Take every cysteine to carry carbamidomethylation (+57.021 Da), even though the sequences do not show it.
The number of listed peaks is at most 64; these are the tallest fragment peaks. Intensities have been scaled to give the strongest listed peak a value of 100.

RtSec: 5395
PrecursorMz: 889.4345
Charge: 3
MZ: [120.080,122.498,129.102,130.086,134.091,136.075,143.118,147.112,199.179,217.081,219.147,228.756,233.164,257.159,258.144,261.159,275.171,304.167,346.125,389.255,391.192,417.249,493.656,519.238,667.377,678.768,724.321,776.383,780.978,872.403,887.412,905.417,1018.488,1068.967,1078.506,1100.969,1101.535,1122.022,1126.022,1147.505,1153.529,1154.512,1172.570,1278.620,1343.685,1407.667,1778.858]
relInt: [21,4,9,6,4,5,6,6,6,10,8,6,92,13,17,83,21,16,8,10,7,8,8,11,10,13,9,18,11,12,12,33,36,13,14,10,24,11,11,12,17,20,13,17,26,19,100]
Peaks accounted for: y(1) +K = 147.112, y(2) +Q = 275.171, y(4) +ED = 519.238, y(6) +KE = 776.383, y(7) +E = 905.417, y(8) +I = 1018.488, y(10) +IM[+15.9949] = 1278.620, y(11) +E = 1407.667, y(18)(2+) = 1068.967, b(2) +IF = 261.159, b(4) +VG = 417.249, y(1)-H2O = 129.102, y(1)-NH3 = 130.086, y(2)-H2O = 257.159, y(2)-NH3 = 258.144, y(7)-H2O = 887.412, y(9)-CH4SO = 1101.535, a(2) = 233.164, a(4) = 389.255, internal TD = 217.081, internal FVG = 304.167, internal TDE = 346.125, Imm-F = 120.080
Best match: IFVGLTDEAQNAEIM[+15.9949]IEKEEDQK
Probability correct: 99%
Mods: oxidation on M15 | Chemical formula: C114H184N28O43S | Error: +0.9 ppm | Bond coverage: 11 of 22 | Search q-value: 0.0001 | Observed mass: 2665.282 Da | Specificity: one end was not made by the enzyme

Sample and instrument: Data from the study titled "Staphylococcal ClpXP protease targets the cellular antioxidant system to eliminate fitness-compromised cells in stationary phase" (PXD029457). Source organism: Staphylococcus aureus. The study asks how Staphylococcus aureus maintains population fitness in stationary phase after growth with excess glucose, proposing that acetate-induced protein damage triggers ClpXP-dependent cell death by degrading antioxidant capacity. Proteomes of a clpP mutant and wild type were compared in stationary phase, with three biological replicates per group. Protease: trypsin. The data come from Orbitrap Fusion Lumos.